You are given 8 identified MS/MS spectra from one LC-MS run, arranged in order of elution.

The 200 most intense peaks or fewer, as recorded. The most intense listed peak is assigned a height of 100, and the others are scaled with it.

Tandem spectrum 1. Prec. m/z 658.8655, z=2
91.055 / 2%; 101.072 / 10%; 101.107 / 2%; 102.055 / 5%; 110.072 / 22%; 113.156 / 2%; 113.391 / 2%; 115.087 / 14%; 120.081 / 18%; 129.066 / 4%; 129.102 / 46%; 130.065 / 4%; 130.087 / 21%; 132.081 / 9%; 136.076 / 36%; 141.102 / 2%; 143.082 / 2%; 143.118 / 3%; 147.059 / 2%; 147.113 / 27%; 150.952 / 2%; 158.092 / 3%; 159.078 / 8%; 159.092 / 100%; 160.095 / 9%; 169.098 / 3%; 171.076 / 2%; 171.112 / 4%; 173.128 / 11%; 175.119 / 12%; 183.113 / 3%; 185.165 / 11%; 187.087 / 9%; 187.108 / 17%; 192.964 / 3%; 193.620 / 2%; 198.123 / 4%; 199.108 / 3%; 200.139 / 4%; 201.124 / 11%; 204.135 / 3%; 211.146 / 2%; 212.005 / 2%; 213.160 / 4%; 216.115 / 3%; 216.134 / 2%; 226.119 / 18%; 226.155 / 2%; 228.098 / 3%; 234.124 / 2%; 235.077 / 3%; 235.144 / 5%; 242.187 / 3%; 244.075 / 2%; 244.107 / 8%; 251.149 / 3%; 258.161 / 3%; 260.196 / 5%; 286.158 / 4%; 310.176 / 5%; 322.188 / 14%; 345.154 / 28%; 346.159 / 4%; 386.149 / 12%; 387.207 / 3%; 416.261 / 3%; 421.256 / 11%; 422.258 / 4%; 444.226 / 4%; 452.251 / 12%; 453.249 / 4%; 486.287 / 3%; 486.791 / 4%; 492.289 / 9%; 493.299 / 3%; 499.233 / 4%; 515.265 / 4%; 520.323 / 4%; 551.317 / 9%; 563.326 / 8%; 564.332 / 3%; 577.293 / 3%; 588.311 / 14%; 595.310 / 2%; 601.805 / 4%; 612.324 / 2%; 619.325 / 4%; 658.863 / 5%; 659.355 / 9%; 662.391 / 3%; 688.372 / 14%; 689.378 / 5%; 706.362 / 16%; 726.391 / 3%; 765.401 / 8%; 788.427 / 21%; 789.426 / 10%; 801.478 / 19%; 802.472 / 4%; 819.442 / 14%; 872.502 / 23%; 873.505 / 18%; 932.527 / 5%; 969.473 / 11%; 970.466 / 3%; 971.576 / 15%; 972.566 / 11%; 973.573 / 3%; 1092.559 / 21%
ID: TGWVALHVAAYK isolated at M+1 (99%)
Ion assignments:
159.09: imm W
129.10: y1-H2O
136.08: imm Y
345.15: b3
147.11: y1
872.50: y8
110.07: imm H
130.09: y1-NH3
801.48: y7
873.51: y8 13C
971.58: y9
688.37: y6
322.19: int. ALH
452.25: y4
421.26: int. VALH
160.10: imm W 13C
551.32: y5
159.08: b2
765.40: b7
310.18: y2
689.38: y6 13C
515.27: b5
422.26: int. VALH 13C
346.16: b3 13C
486.79: y9++ 13C
444.23: b4
486.29: y9++
101.11: imm K

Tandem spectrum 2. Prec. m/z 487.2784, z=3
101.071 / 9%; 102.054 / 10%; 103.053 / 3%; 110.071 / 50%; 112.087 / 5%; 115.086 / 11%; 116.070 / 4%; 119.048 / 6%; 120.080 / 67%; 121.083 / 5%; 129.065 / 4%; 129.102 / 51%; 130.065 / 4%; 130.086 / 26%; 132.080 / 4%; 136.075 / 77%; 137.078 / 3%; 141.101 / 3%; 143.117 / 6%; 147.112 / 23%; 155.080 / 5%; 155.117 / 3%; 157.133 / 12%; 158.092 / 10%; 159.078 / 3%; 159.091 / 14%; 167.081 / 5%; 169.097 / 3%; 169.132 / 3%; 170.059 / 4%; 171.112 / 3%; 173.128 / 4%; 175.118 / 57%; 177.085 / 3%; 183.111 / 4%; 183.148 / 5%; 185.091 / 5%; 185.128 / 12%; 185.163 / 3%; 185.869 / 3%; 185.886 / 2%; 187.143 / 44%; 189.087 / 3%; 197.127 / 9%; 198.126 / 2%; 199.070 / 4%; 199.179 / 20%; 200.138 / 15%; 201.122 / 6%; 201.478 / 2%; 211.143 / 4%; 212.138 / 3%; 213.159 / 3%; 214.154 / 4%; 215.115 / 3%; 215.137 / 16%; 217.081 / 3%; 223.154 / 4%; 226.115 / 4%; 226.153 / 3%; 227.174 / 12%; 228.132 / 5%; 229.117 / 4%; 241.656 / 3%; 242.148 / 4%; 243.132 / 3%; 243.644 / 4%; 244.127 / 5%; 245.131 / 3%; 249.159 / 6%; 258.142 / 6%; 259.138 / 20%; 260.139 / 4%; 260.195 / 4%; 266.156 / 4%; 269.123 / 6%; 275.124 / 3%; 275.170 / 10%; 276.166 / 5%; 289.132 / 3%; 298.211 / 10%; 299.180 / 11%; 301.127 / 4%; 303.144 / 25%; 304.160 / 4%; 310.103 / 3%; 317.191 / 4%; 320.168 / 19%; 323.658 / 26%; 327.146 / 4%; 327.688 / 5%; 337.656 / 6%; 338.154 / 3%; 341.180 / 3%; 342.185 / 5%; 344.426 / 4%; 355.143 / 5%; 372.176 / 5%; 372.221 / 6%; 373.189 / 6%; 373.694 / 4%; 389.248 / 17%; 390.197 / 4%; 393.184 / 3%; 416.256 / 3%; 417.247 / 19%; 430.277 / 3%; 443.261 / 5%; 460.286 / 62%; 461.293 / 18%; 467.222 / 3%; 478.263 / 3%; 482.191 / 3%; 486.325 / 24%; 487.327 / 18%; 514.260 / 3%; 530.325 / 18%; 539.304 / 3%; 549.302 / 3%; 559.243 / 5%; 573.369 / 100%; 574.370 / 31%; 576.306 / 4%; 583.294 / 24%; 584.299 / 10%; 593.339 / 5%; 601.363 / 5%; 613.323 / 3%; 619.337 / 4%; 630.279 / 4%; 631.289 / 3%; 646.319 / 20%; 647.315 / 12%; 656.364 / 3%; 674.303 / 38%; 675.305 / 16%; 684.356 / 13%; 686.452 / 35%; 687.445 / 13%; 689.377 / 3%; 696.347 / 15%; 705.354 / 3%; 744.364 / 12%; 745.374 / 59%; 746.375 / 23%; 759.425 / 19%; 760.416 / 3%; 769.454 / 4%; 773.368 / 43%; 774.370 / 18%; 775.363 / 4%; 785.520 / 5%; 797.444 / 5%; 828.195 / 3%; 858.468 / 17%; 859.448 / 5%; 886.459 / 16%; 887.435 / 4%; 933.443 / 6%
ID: YRPPC[Carbamidomethyl]VIIAITR isolated at M+1 (99%)
Ion assignments:
573.37: y5
136.08: imm Y
460.29: y4
745.37: a6
175.12: y1
773.37: b6
674.30: b5
686.45: y6
574.37: y5 13C
303.14: b2-NH3
746.38: a6 13C
259.14: y2-NH3
320.17: b2
461.29: y4 13C
774.37: b6 13C
389.25: y3
886.46: b7
675.31: b5 13C
298.21: int. IIA
158.09: y1-NH3
373.19: int. C[Carbamidomethyl]VI
372.22: y3-NH3
337.66: b5++
355.14: int. PPC[Carbamidomethyl]
785.52: y7
443.26: y4-NH3
276.17: y2
112.09: imm R-NH3
260.14: y2-NH3 13C
338.15: b5++ 13C
137.08: imm Y 13C

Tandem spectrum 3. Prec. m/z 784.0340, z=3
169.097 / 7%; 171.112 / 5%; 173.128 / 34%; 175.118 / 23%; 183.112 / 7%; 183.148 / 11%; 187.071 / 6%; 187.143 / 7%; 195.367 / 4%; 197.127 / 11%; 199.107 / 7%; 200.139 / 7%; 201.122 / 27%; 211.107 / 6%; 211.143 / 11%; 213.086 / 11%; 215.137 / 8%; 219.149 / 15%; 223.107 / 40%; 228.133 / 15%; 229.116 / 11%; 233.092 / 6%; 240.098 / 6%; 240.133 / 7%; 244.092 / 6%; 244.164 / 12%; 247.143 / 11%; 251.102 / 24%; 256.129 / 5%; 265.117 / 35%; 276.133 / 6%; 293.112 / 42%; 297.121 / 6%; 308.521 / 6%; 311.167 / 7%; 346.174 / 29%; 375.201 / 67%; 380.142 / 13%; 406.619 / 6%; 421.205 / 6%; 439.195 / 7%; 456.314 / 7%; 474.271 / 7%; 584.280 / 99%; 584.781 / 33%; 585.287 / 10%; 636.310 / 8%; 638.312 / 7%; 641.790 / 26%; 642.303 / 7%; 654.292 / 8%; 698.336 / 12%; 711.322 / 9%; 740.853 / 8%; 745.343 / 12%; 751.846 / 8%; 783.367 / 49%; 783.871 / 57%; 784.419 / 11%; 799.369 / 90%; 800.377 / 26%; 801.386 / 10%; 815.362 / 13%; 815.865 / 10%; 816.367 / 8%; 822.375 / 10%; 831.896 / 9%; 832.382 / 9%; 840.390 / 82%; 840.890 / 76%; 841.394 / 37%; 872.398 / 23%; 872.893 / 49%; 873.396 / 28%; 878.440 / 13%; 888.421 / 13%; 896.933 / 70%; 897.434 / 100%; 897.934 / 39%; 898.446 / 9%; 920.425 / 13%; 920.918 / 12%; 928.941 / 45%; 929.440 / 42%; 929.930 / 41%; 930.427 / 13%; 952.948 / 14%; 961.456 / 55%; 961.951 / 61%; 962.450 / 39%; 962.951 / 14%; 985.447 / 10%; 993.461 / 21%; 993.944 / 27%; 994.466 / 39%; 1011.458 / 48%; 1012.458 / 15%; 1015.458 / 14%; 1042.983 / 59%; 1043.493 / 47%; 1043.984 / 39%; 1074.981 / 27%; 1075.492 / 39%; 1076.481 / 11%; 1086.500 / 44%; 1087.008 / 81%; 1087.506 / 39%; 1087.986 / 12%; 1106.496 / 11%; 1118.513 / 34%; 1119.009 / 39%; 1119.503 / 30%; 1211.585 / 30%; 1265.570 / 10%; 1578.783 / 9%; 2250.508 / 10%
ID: LSYELNSM[Oxidation]IDRPDYC[Carbamidomethyl]TVTR isolated at M+1 (99%)
Ion assignments:
897.43: y15-CH4SO++ 13C
584.28: y9++
799.37: y6
840.39: y14-CH4SO++
1087.01: y18-CH4SO++ 13C
840.89: y14-CH4SO++ 13C
896.93: y15-CH4SO++
961.95: y16-CH4SO++ 13C
1042.98: y17-CH4SO++
783.87: y13-CH4SO++ 13C
961.46: y16-CH4SO++
783.37: y13-CH4SO++
872.89: y14++ 13C
1011.46: y8
1043.49: y17-CH4SO++ 13C
928.94: y15++
1086.50: y18-CH4SO++
929.44: y15++ 13C
1075.49: y17++ 13C
962.45: y16-CH4SO++ 13C2
897.93: y15-CH4SO++ 13C2
1119.01: y18++ 13C
1087.51: y18-CH4SO++ 13C2
841.39: y14-CH4SO++ 13C2
173.13: a2
1118.51: y18++
584.78: y9++ 13C
1119.50: y18++ 13C2
346.17: b3-H2O
873.40: y14++ 13C2
1074.98: y17++
201.12: b2
641.79: y10++
800.38: y6 13C
872.40: y14++
175.12: y1
993.46: y16++
1012.46: y8 13C
962.95: y16-CH4SO++ 13C3
380.14: int. SYE
920.43: y15-NH3++
815.36: y13++
1087.99: b18++
698.34: y11++
585.29: y9++ 13C2
801.39: y6 13C2
815.87: y13++ 13C
1265.57: y10-NH3
816.37: y13++ 13C2
636.31: y5
183.11: b2-H2O

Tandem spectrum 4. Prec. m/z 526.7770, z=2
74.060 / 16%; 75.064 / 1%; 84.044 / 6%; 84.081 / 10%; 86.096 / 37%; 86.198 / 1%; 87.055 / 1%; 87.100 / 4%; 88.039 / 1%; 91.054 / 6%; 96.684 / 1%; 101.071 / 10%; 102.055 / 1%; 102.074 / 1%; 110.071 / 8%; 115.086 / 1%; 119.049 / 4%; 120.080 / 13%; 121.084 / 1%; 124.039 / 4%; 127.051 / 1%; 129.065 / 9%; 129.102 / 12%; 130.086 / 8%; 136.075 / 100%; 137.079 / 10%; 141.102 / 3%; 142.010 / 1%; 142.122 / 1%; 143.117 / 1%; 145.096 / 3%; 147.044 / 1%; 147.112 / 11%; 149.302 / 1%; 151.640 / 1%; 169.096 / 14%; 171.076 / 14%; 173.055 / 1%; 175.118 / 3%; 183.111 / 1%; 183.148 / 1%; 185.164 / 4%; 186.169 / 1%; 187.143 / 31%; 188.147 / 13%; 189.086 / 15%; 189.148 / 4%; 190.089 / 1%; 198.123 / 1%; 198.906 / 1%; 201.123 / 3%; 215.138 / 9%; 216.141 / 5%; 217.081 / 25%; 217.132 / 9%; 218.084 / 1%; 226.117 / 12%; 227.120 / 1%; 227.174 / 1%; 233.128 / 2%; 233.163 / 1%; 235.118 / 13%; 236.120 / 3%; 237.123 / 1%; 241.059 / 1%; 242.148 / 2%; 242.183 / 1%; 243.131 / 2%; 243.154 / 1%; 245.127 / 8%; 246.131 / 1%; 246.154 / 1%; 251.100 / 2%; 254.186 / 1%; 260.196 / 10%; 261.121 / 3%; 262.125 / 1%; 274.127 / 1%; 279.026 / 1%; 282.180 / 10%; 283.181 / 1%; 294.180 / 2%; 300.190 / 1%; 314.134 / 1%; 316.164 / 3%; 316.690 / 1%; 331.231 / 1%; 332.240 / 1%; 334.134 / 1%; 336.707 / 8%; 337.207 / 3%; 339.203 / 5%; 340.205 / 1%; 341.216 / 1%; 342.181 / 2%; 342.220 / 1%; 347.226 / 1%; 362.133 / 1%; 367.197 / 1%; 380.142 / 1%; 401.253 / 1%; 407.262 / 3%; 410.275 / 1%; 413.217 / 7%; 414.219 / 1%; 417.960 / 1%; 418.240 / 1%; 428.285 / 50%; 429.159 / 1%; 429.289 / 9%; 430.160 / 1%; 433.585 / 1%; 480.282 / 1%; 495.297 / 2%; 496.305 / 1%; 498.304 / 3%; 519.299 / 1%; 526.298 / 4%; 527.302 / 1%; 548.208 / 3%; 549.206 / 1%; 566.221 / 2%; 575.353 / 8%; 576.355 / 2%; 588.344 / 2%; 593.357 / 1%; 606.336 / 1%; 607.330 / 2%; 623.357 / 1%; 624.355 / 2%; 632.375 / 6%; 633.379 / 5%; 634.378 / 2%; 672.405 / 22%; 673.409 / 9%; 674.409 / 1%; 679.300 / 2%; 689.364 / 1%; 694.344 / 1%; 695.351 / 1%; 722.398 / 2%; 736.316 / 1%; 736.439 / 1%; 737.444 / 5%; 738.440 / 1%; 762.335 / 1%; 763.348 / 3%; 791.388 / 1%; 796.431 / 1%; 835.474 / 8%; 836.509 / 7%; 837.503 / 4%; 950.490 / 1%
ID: TDYPFPALK isolated at M+1 (99%)
Ion assignments:
136.08: imm Y
428.29: y4
86.10: imm L/I
217.08: b2
672.41: y6
74.06: a1
189.09: a2
169.10: int. PA
120.08: imm F
129.10: y1-H2O
147.11: y1
84.08: imm K-NH3
260.20: y2
137.08: imm Y 13C
282.18: int. PAL
217.13: int. PF-CO
673.41: y6 13C
429.29: y4 13C
835.47: y7
336.71: y6++
245.13: int. PF
575.35: y5
130.09: y1-NH3
413.22: int. PFPA
526.30: int. PFPAL
87.10: imm L/I 13C
337.21: y6++ 13C
141.10: int. PA-CO
316.16: int. FPA
261.12: int. YP
342.18: int. PFP
233.13: int. YP-CO
576.36: y5 13C
331.23: y3
414.22: int. PFPA 13C
410.28: y4-H2O
246.13: int. PF 13C
218.08: b2 13C
950.49: y8
121.08: imm F 13C
380.14: b3
88.04: imm D
418.24: y7++
674.41: y6 13C2
527.30: int. PFPAL 13C
190.09: a2 13C
262.13: int. YP 13C
283.18: int. PAL 13C
75.06: a1 13C
362.13: b3-H2O
242.18: y2-H2O

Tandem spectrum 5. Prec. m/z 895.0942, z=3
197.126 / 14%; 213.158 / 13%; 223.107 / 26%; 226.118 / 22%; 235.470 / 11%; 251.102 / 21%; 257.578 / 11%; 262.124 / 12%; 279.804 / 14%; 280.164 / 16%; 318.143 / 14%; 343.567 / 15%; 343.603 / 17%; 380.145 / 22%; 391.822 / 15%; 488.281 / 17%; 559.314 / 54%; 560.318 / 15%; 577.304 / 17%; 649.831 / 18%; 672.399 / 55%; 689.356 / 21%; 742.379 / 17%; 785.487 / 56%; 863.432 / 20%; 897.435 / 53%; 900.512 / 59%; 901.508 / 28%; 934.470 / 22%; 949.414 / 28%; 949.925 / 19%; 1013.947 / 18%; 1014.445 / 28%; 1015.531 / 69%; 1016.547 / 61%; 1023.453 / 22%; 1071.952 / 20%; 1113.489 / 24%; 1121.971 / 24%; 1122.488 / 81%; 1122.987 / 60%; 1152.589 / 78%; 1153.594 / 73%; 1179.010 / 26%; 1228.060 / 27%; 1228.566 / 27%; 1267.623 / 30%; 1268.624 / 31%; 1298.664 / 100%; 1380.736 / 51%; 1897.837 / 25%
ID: KVVITDEGDDDDLDHDDLLAEAIR isolated at M+1 (99%)
Ion assignments:
1152.59: y10
1153.59: y10 13C
1015.53: y9
900.51: y8
785.49: y7
672.40: y6
559.31: y5
1380.74: y12
1268.62: y11 13C
1267.62: y11
949.41: b17++
1014.45: y18++ 13C
901.51: y8 13C
1228.57: y22++ 13C
1228.06: y22++
1897.84: y17
1121.97: y20++
1113.49: y20-NH3++
1013.95: y18++
488.28: y4
280.16: y5++
560.32: y5 13C
213.16: int. VI

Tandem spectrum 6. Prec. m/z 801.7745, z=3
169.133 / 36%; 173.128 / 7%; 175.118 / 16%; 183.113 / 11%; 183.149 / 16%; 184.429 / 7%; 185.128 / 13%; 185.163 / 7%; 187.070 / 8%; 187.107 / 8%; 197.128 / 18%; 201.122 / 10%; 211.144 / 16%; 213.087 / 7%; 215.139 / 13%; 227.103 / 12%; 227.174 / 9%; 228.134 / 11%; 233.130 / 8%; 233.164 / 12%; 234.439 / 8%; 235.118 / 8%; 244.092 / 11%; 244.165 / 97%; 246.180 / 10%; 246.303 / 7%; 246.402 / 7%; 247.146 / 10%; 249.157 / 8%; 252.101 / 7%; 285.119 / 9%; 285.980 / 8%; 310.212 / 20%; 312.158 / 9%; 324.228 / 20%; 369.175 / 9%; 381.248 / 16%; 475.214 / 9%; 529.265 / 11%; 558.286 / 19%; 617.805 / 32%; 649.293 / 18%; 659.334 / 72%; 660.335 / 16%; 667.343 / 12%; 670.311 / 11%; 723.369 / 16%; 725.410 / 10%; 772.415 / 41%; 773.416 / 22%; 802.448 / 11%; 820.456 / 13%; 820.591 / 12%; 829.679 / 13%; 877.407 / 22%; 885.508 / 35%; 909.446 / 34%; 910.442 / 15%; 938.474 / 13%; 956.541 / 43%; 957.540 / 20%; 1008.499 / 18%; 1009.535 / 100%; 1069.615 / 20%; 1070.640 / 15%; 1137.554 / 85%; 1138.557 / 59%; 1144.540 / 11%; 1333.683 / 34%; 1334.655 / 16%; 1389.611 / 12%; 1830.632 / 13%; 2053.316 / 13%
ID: LFPHEVADVEPVIALLTAQDPK isolated at M+1 (99%)
Ion assignments:
244.17: y2
1137.55: b10
659.33: y6
1138.56: b10 13C
956.54: y9
772.42: y7
169.13: int. PV-CO
885.51: y8
1333.68: b12
909.45: b8
617.81: b11++
773.42: y7 13C
1069.62: y10
957.54: y9 13C
310.21: int. PVI
558.29: y5
197.13: int. PV
1008.50: b9
649.29: int. PHEVAD
381.25: int. PVIA
660.34: y6 13C
723.37: b6
910.44: b8 13C
215.14: int. LT
185.13: int. IA
233.16: a2
227.10: int. EP
667.34: b12++
244.09: int. QD
227.17: int. LL
187.07: int. AD
235.12: int. PH
213.09: int. DP

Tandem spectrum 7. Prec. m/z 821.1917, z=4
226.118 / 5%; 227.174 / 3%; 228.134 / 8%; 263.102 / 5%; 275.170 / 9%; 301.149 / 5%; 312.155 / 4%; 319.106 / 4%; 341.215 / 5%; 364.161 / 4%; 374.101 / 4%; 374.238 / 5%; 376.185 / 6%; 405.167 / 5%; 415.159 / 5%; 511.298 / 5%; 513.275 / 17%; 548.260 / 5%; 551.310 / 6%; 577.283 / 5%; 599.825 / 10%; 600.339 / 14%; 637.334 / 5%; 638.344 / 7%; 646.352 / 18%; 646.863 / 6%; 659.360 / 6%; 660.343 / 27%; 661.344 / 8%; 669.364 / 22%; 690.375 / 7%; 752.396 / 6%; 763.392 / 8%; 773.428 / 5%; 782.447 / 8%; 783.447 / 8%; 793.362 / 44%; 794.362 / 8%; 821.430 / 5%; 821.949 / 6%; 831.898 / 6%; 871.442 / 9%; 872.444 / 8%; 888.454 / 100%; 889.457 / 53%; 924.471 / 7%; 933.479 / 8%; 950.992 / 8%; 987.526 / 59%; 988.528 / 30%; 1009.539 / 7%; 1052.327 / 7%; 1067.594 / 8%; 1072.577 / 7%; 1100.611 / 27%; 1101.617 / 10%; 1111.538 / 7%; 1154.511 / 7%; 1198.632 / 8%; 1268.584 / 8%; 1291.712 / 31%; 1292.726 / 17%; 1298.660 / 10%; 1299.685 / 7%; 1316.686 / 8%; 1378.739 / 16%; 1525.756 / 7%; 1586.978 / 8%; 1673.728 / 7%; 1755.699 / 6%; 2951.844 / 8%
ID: RNELFLDVLESVNLLM[Oxidation]SPQGQVLSAHVAGK isolated at M+1 (98%)
Ion assignments:
888.45: b7
987.53: b8
889.46: b7 13C
1291.71: y13
988.53: b8 13C
1100.61: b9
660.34: b5
669.36: y7
646.35: y13++
513.28: b4
1292.73: y13 13C
1378.74: y14
1101.62: b9 13C
1298.66: b11-H2O
275.17: y3
228.13: int. NL
783.45: y8 13C
763.39: y15++
782.45: y8
1316.69: b11
661.34: b5 13C
1525.76: y15
376.19: int. FLD
773.43: b6
374.24: y4
511.30: y5
341.22: int. NLL
301.15: int. SVN
226.12: int. PQ
227.17: int. LL

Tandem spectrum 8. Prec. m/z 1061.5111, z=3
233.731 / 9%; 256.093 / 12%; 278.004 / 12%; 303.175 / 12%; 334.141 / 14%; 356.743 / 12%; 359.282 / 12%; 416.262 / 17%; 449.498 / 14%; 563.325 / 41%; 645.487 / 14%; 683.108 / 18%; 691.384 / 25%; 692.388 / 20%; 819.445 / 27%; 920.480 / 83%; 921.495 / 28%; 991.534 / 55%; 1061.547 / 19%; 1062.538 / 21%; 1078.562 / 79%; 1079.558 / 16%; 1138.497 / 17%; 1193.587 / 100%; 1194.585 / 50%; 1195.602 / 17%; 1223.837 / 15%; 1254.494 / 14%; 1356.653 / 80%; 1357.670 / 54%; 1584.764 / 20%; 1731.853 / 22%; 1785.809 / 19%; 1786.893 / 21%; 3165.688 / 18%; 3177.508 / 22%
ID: GTEENLLM[Oxidation]AYQIAFDLYDSATQQFLQR isolated at M+1 (98%)
Ion assignments:
1193.59: y10
920.48: y7
1356.65: y11
1078.56: y9
991.53: y8
1194.59: y10 13C
563.33: y4
819.45: y6
691.38: y5
1731.85: y14
692.39: y5 13C
1584.76: y13
1785.81: y15-NH3
1138.50: b10
416.26: y3
1079.56: y9 13C
334.14: int. AFD
303.18: y2

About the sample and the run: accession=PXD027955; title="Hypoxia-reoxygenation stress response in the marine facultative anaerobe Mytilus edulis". Organism: Mytilus edulis. Digestive gland mitochondria; Pro-Q Diamond phosphoprotein enrichment; short SDS-PAGE, in-gel reduction, alkylation, trypsin digestion, StageTip cleanup; nano-LC reversed phase ESI-MS/MS on Q Exactive Plus, label-free. Experimental condition: material: digestive gland mitochondria; extract: phosphoprotein enrichment; treatment: normoxic control. Enzyme used for proteolysis: trypsin.